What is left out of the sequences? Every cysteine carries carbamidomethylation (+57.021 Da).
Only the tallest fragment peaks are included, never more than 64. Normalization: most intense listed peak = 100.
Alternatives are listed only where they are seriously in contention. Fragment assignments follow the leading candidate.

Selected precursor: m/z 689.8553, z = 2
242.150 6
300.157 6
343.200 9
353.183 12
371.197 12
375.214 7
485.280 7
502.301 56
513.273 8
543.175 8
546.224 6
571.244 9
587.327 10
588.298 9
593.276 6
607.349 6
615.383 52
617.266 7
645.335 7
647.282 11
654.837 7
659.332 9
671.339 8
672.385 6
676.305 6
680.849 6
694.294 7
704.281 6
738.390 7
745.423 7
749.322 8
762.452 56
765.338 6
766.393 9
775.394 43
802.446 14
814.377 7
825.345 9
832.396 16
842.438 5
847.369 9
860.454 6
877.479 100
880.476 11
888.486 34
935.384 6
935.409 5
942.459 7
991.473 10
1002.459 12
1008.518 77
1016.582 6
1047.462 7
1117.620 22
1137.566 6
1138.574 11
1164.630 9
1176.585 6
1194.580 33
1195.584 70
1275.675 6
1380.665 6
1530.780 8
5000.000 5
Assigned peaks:
- 502.301: y4
- 615.383: y5 +I
- 762.452: y6 +F
- 877.479: y7 +D
- 1008.518: y8 +M
- 1137.566: y9 +E
- 1194.580: y10 +G
- 242.150: b3 +ALG
- 371.197: b4 +E
- 617.266: b6 +MD
- 485.280: y4-NH3
- 745.423: y6-NH3
- 860.454: y7-NH3
- 1176.585: y10-H2O
- 645.335: y11-H2O++
- 353.183: b4-H2O
- 343.200: a4
- 680.849: parent-H2O++
- 300.157: int LGE
Rank 1: ALGEMDFINQLK - very strong, 99%
Elemental formula: C61H99N15O19S; Theoretical neutral mass: 1377.6962 Da; Share of listed intensity explained: 49%; Precursor neutral mass: 1377.696 Da

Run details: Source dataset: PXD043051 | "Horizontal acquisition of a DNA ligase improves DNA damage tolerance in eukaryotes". The biological source of the sample is Adineta vaga. Proteolysis: trypsin. Run on timsTOF Pro.